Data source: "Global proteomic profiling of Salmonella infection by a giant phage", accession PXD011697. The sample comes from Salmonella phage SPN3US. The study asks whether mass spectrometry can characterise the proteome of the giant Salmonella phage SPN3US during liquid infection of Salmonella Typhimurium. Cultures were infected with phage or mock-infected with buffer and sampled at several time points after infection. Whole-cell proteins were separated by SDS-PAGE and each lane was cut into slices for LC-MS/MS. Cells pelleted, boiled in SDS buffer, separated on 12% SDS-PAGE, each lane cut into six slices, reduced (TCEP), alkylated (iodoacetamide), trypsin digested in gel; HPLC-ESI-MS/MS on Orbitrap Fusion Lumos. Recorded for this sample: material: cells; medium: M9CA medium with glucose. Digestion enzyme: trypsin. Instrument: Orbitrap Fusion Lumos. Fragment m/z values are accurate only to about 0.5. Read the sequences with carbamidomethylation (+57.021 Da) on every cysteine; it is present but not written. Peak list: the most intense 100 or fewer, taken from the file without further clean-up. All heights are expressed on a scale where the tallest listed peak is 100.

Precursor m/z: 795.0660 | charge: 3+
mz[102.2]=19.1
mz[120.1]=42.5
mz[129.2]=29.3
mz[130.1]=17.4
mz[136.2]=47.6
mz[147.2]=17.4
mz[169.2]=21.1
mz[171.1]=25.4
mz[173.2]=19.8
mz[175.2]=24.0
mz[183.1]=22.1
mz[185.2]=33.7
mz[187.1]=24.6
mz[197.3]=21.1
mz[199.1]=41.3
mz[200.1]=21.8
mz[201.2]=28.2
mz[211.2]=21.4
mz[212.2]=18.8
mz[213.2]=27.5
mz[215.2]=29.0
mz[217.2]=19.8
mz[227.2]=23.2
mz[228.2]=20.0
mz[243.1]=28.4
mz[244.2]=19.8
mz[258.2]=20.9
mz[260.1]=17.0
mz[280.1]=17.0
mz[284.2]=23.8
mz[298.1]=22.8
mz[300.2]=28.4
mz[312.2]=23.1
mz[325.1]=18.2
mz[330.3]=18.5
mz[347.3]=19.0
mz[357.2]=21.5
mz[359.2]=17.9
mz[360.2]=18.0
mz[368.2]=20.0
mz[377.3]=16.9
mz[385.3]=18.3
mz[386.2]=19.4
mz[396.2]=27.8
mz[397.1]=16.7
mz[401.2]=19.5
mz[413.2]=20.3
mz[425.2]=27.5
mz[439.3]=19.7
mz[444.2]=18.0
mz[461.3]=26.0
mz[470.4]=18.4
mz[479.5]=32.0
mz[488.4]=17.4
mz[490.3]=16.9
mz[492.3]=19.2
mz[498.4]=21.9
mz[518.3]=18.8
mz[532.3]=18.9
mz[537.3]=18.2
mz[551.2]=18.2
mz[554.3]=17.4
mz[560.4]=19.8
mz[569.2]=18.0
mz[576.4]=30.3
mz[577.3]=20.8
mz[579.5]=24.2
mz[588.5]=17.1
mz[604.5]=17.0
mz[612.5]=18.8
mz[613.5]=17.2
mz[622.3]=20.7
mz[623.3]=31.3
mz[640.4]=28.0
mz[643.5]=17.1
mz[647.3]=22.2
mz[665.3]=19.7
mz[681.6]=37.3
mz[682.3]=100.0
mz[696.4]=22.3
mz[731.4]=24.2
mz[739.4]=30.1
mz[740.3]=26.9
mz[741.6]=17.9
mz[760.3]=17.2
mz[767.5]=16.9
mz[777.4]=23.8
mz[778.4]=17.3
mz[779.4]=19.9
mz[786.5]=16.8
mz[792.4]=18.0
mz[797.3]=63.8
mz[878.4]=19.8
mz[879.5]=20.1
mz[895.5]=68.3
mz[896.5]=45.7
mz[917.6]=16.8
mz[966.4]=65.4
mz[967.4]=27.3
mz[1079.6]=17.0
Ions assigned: y1 +K at 147.2; y3 +SL at 347.3; y4 +N at 461.3; y5 +D at 576.4; y6 +Y at 739.4; y8 +VG at 895.5; y9 +A at 966.4; y10 +I at 1079.6; b3 +AGN at 243.1; b4 +G at 300.2; b5 +L at 413.2; b6 +G at 470.4; b8 +GL at 640.4; b13++ at 588.5; y7-NH3 at 779.4; b5-NH3 at 396.2; b8-NH3 at 623.3; a3 at 215.2; b2 or y1-H2O at 129.2; imm Y at 136.2; y8 13C at 896.5; y9 13C at 967.4
Best candidate: AGNGLGGLSTM[Oxidation]LSEIAVGYDNSLK
Posterior probability: 99%
Cleavages seen: 14 of 23
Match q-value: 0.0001
Protein: Uncharacterized protein (SPN3US_0022, G5DEB5)
Taxon: Salmonella phage